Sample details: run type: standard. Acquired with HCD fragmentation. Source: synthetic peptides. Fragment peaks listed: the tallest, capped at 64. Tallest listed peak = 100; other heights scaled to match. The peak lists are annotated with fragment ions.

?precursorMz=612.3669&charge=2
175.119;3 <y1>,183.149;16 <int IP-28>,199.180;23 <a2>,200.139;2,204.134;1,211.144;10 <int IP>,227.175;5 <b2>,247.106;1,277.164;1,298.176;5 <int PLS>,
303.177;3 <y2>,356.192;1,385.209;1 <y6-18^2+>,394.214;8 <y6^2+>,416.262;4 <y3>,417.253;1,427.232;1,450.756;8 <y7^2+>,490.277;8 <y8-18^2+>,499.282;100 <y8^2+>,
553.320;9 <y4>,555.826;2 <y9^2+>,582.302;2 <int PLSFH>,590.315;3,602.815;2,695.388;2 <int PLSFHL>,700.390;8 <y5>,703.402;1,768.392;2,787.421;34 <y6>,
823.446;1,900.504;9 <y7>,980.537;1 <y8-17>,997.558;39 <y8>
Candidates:
1) LIPLSFHLQR - 0.99
Chemical formula: C58H94N16O13
Explained intensity: 94%
Backbone bonds with an ion: 9 of 9
Measured neutral mass: 1222.719 Da
Order not shown by the fragments: none